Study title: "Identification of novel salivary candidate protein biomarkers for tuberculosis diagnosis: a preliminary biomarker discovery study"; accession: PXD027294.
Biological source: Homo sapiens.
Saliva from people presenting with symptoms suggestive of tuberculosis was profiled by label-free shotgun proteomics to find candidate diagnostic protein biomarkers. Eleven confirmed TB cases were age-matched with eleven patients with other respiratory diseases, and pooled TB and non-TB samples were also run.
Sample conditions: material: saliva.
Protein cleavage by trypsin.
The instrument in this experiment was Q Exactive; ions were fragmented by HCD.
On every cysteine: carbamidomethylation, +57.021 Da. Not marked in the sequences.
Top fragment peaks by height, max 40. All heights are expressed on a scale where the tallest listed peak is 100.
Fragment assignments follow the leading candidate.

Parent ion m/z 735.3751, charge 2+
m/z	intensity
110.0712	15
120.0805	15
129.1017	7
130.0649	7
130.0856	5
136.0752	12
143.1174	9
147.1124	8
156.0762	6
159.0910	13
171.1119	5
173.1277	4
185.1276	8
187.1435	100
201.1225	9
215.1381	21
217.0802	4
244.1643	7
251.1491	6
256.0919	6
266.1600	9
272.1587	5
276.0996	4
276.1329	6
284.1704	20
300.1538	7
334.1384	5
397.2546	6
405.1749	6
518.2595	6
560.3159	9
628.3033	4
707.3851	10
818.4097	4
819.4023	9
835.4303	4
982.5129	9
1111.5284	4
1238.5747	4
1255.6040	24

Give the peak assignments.
110.0712 -> imm H | 120.0805 -> imm F | 129.1017 -> y1-18 | 130.0856 -> y1-17 | 136.0752 -> imm Y | 143.1174 -> internal LG-28 | 147.1124 -> y1 | 171.1119 -> internal LG | 187.1435 -> a2 | 215.1381 -> b2 | 217.0802 -> internal SE | 244.1643 -> a3 | 251.1491 -> internal LH | 266.1600 -> y2-18 | 272.1587 -> b3 | 276.1329 -> internal FQ | 284.1704 -> y2 | 397.2546 -> y3 | 405.1749 -> internal EFQ | 560.3159 -> y4 | 628.3033 -> y10^2 | 707.3851 -> y5 | 818.4097 -> y6-17 | 982.5129 -> y7 | 1238.5747 -> y10-17 | 1255.6040 -> y10

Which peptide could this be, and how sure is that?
{"TLGSEFQFYLHK": "almost certain"}

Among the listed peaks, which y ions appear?
y1, y2, y3, y4, y5, y7 and y10.